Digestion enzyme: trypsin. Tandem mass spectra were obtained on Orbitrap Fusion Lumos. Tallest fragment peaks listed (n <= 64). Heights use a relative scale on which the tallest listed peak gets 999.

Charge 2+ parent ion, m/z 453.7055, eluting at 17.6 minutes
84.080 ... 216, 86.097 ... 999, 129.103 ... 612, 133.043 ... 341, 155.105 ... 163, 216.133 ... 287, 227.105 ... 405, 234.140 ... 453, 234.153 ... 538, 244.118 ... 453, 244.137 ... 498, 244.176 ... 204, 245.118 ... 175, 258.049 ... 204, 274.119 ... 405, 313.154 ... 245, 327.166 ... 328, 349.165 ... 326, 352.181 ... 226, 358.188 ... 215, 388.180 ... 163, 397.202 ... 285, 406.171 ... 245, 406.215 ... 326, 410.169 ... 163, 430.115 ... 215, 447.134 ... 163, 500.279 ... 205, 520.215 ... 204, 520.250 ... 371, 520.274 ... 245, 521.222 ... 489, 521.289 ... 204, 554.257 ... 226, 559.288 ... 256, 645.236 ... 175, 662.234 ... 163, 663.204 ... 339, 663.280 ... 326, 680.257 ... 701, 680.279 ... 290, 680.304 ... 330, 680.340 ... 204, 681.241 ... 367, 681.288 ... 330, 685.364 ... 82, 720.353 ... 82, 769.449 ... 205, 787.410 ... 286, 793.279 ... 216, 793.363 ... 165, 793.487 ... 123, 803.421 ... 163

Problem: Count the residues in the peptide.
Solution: The peptide is 8 residues long.

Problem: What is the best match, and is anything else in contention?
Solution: [+42.0106]-ALC[+57.0215]NGDSK (0.99)

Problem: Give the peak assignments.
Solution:
immonium L/I: 86.097
y6: 680.257
y1-H2O: 129.103
y2: 234.140
y5: 520.250
immonium C(cam): 133.043
y6-NH3: 663.204
y3: 349.165
y2-H2O: 216.133
immonium K-NH3: 84.080
y7: 793.363
y4-H2O: 388.180
y6-H2O: 662.234

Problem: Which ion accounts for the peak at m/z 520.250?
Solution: It is y5 at m/z 520.250: the last 5 residues (NGDSK), charge 1+.

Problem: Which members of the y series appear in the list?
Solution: y2, y3, y5, y6 and y7.